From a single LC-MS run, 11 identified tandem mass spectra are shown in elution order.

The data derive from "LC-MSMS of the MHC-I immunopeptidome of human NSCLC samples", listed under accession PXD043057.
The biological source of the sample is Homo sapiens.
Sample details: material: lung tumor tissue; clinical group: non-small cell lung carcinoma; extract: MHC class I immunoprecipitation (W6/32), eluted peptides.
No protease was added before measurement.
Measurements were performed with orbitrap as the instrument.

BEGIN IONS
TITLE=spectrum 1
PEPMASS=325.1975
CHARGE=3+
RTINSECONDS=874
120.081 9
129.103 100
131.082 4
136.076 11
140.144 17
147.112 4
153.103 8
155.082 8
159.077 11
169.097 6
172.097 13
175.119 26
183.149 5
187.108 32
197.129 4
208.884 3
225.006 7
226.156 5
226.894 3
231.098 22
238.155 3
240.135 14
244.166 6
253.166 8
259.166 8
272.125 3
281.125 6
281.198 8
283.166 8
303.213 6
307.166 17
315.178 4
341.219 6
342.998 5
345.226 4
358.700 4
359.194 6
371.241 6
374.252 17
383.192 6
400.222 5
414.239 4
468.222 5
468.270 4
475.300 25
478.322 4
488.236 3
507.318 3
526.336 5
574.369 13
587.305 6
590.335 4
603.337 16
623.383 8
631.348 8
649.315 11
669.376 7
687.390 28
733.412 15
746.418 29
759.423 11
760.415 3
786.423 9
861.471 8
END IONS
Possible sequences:
  KVGDVTAKR (99%)
Intensity explained: 20%; Observed mass: 972.571 Da; Residues whose order the peaks leave open: K1-V2, G3-D4
Peak labels: 746.418 = y7; 175.119 = y1; 475.300 = y4; 374.252 = y3; 574.369 = y5; 383.192 = b4-17; 303.213 = y2; 400.222 = b4; 414.239 = y8-18^2; 238.155 = y4^2

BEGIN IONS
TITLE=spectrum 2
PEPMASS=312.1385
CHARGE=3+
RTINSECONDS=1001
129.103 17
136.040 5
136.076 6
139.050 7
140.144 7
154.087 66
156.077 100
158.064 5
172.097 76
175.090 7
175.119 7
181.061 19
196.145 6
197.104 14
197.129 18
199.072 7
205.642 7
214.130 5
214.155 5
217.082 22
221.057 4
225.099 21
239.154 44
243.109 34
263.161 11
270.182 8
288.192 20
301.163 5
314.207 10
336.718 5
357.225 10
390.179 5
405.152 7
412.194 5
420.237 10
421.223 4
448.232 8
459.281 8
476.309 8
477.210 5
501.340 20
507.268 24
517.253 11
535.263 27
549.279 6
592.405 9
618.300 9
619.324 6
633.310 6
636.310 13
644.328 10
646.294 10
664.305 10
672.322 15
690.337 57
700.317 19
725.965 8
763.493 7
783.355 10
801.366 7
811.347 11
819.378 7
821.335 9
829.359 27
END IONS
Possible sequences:
  DEGRSFSH (99%)
Intensity explained: 30%; Observed mass: 933.394 Da; Residues whose order the peaks leave open: none
Peak labels: 156.077 = y1; 690.337 = y6; 243.109 = y2; 217.082 = a2; 225.099 = y2-18; 672.322 = y6-18; 448.232 = internal GRSF; 819.378 = y7; 801.366 = y7-18; 633.310 = y5; 477.210 = y4; 390.179 = y3; 301.163 = internal GRS

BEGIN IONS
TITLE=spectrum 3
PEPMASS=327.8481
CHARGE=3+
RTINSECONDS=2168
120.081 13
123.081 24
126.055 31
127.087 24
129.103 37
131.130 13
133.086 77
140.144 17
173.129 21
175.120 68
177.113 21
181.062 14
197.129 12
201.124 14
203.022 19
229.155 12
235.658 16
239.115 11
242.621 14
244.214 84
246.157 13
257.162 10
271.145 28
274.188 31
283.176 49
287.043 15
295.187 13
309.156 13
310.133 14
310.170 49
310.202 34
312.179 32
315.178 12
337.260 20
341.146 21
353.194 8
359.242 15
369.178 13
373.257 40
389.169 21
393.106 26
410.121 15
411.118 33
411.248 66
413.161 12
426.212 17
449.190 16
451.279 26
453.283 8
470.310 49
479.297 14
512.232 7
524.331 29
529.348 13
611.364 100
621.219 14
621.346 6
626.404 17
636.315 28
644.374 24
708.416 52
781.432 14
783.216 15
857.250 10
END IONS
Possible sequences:
  MSHGVPVVR (99%)
Intensity explained: 16%; Observed mass: 980.522 Da; Residues whose order the peaks leave open: M1-H3
Peak labels: 175.120 = y1; 470.310 = y4; 373.257 = y3; 274.188 = y2; 626.404 = y6; 235.658 = y4^2; 413.161 = b4; 257.162 = y2-17; 453.283 = y4-17; 512.232 = b5

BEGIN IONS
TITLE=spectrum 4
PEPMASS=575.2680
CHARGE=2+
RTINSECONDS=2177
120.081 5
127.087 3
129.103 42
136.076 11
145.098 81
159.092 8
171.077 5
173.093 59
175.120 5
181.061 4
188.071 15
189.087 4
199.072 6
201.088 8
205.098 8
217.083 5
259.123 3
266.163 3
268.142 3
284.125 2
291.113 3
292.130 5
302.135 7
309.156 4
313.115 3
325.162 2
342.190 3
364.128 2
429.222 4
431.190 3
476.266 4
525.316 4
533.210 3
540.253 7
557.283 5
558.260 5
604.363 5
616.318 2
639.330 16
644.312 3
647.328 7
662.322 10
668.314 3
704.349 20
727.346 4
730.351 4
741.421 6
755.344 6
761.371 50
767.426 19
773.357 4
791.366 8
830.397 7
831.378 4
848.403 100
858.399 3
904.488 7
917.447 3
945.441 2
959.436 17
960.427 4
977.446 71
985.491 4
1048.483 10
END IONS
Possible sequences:
  TAESGGARQSW (99%)
Intensity explained: 67%; Observed mass: 1148.521 Da; Residues whose order the peaks leave open: A7-R8
Peak labels: 848.403 = y8; 145.098 = a2; 977.446 = y9; 173.093 = b2; 761.371 = y7; 704.349 = y6; 959.436 = y9-18; 1048.483 = y10; 205.098 = y1; 201.088 = internal AE; 159.092 = imm. W; 302.135 = b3; 830.397 = y8-18; 647.328 = y5; 199.072 = internal ES-18; 217.083 = internal ES; 292.130 = y2; 960.427 = y9-17; 189.087 = internal ES-28; 831.378 = y8-17; 730.351 = b8; 917.447 = a10; 342.190 = internal GGAR; 284.125 = b3-18; 945.441 = b10

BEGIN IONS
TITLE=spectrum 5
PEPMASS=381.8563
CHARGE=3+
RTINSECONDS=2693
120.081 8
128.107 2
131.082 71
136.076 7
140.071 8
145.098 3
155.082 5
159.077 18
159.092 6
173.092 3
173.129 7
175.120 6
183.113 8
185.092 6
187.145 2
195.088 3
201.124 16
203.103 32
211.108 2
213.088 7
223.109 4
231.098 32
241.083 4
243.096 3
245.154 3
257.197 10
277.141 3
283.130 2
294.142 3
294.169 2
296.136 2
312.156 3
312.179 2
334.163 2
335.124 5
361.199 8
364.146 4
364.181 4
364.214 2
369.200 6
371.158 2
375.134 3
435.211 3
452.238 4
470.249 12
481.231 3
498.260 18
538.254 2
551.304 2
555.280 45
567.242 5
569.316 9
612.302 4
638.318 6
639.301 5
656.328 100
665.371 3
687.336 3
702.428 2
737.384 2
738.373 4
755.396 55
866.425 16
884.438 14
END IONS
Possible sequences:
  SATEVTGHRW (99%)
Intensity explained: 78%; Observed mass: 1142.547 Da; Residues whose order the peaks leave open: S1-A2, R9-W10
Peak labels: 656.328 = y5; 131.082 = a2; 755.396 = y6; 555.280 = y4; 203.103 = internal TE-28; 231.098 = internal TE; 498.260 = y3; 159.077 = b2; 866.425 = y7-18; 201.124 = internal VT; 884.438 = y7; 361.199 = y2; 183.113 = internal VT-18; 173.129 = internal VT-28; 213.088 = internal TE-18; 159.092 = imm. W; 369.200 = y6-18^2; 638.318 = y5-18; 639.301 = y5-17; 155.082 = internal AT-18; 738.373 = y6-17; 452.238 = internal TGHR; 173.092 = internal AT; 481.231 = y3-17; 145.098 = internal AT-28; 195.088 = internal GH; 737.384 = y6-18; 296.136 = internal TGH; 538.254 = y4-17; 371.158 = b4-18; 294.169 = internal HR

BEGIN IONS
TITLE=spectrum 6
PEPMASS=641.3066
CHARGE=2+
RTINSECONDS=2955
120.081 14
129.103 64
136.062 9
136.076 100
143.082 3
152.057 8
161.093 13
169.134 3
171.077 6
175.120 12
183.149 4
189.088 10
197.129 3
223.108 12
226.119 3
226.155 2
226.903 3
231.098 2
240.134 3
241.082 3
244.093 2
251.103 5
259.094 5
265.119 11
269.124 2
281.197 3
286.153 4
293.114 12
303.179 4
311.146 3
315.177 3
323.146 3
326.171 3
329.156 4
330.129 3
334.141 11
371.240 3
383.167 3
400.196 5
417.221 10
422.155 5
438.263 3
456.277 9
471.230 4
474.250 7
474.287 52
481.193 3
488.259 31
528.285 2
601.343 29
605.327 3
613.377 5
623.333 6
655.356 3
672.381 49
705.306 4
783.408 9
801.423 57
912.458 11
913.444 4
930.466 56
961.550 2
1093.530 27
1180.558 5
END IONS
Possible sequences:
  TSYEEALANQR (99%)
Intensity explained: 68%; Observed mass: 1280.599 Da; Residues whose order the peaks leave open: none
Peak labels: 136.076 = imm. Y; 801.423 = y7; 930.466 = y8; 672.381 = y6; 488.259 = y4; 601.343 = y5; 1093.530 = y9; 161.093 = a2; 175.120 = y1; 293.114 = internal YE; 223.108 = internal SY-28; 265.119 = internal YE-28; 334.141 = b3-18; 912.458 = y8-18; 189.088 = b2; 417.221 = y3; 783.408 = y7-18; 171.077 = b2-18; 1180.558 = y10; 400.196 = y3-17; 251.103 = internal SY; 422.155 = internal YEE; 259.094 = internal EE; 913.444 = y8-17; 286.153 = y2-17; 303.179 = y2; 471.230 = y4-17; 330.129 = internal EEA; 655.356 = y6-17; 241.082 = internal EE-18; 481.193 = b4; 231.098 = internal EE-28

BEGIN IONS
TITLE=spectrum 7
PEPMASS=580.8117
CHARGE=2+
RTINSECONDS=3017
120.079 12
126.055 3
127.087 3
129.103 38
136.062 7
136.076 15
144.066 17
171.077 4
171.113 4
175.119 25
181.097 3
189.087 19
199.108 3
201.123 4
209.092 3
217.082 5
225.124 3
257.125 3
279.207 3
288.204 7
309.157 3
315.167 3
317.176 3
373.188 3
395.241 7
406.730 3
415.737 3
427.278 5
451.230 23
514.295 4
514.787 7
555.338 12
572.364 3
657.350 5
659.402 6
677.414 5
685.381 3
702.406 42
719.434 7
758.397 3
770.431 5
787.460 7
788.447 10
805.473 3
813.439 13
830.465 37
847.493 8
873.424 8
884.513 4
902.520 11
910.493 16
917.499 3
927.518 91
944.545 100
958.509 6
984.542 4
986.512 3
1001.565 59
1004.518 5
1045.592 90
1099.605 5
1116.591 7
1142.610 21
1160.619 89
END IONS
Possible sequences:
  DTPQFQRLR (99%)
Intensity explained: 65%; Observed mass: 1159.609 Da; Residues whose order the peaks leave open: Q6-R7
Peak labels: 944.545 = y7; 927.518 = y7-17; 1045.592 = y8; 1160.619 = precursor; 702.406 = y5-17; 830.465 = y6-17; 175.119 = y1; 189.087 = a2; 120.079 = imm. F; 555.338 = y4-17; 847.493 = y6; 873.424 = b7; 719.434 = y5; 514.787 = y8-17^2; 288.204 = y2; 958.509 = a8; 217.082 = b2; 657.350 = internal PQFQR; 427.278 = y3-17; 770.431 = internal PQFQRL; 514.295 = y8-18^2; 171.113 = internal TP-28; 181.097 = internal TP-18; 415.737 = y6-17^2; 199.108 = internal TP; 572.364 = y4; 986.512 = b8; 373.188 = internal PQF

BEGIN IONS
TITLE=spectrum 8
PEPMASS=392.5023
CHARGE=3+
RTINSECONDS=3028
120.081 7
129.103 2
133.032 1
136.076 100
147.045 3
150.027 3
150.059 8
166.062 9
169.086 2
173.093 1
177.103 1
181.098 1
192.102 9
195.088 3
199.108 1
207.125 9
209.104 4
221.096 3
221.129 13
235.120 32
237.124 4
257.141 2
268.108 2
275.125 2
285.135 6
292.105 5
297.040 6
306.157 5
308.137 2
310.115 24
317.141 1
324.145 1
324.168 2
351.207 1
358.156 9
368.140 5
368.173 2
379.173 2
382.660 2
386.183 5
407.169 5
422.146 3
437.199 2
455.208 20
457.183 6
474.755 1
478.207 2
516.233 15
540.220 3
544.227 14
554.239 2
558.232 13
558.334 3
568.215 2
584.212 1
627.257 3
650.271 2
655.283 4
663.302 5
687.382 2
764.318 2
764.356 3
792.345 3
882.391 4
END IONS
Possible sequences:
  YTFHGDPHAM (99%)
Intensity explained: 50%; Observed mass: 1174.485 Da; Residues whose order the peaks leave open: Y1-F3, G5-D6
Peak labels: 136.076 = imm. Y; 310.115 = internal HGD; 455.208 = y4; 358.156 = y3; 150.059 = y1; 120.081 = imm. F; 457.183 = internal FHGD; 386.183 = internal TFH; 306.157 = internal PHA; 407.169 = internal HGDP; 237.124 = a2; 627.257 = y6; 221.096 = y2; 764.318 = y7; 382.660 = y7^2; 368.173 = internal TFH-18; 437.199 = y4-18; 275.125 = b4^2; 478.207 = b8^2

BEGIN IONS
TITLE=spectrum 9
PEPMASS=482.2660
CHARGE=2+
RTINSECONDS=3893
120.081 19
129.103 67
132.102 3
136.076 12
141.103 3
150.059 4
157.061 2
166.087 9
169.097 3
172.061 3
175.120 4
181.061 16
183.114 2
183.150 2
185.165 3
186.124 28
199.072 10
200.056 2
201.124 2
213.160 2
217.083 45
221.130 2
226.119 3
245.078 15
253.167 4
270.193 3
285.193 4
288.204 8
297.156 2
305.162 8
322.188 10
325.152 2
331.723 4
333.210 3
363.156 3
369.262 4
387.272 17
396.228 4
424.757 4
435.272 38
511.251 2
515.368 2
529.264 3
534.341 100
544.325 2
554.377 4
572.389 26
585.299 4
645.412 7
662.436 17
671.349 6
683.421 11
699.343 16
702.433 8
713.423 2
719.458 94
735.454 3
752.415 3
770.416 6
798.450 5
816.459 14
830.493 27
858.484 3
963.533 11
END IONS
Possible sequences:
  DEGKVIRF (99%)
Intensity explained: 62%; Observed mass: 962.517 Da; Residues whose order the peaks leave open: none
Peak labels: 534.341 = y4; 719.458 = y6; 217.083 = a2; 435.272 = y3; 186.124 = internal GK; 830.493 = y7-18; 120.081 = imm. F; 662.436 = y5; 245.078 = b2; 963.533 = precursor; 322.188 = y2; 166.087 = y1; 305.162 = y2-17; 702.433 = y6-17; 645.412 = y5-17; 798.450 = b7; 331.723 = y5^2; 369.262 = internal VIR; 424.757 = y7^2; 285.193 = internal GKV; 185.165 = internal VI-28; 529.264 = b5; 270.193 = internal IR; 511.251 = b5-18; 213.160 = internal VI

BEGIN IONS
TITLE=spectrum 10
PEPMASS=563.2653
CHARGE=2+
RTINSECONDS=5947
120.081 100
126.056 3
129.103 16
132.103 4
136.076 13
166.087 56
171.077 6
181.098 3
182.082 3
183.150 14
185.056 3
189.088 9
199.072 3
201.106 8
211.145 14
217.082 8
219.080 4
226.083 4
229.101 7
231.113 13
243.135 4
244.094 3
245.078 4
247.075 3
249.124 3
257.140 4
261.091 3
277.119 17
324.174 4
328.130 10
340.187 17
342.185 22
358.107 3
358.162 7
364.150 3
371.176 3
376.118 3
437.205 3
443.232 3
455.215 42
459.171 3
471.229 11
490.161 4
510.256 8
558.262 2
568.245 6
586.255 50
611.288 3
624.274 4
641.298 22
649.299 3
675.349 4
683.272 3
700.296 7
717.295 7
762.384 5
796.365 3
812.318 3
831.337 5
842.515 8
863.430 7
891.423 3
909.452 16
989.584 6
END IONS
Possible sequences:
  SEFERLECL (99%)
Intensity explained: 26%; Observed mass: 1124.516 Da; Residues whose order the peaks leave open: S1-E2, E4-R5
Peak labels: 120.081 = imm. F; 909.452 = y7; 189.088 = a2; 217.082 = b2; 863.430 = a7; 762.384 = b6; 132.103 = y1; 649.299 = b5; 891.423 = b7; 437.205 = b7-18^2; 364.150 = b3; 199.072 = b2-18

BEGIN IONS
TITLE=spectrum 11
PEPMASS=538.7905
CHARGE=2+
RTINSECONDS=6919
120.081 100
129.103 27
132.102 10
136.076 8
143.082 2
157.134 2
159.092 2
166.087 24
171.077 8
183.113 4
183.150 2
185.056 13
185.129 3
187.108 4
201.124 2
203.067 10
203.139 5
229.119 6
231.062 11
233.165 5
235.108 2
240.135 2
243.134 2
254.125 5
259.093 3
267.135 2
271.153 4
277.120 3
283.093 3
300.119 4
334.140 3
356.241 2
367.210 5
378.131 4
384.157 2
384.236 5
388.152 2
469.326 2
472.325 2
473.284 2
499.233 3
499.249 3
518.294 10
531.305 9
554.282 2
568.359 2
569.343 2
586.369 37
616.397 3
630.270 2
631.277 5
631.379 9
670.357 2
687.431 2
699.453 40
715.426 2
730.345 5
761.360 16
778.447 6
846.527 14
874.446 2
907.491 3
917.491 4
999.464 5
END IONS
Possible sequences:
  DDFLNRIAL (99%)
Intensity explained: 55%; Observed mass: 1075.566 Da; Residues whose order the peaks leave open: none
Peak labels: 120.081 = imm. F; 699.453 = y6; 586.369 = y5; 761.360 = b6; 846.527 = y7; 231.062 = b2; 203.067 = a2; 132.102 = y1; 531.305 = internal FLNR; 203.139 = y2; 384.236 = internal LNR; 378.131 = b3; 271.153 = internal NR; 185.129 = y2-18; 874.446 = b7; 472.325 = y4; 569.343 = y5-17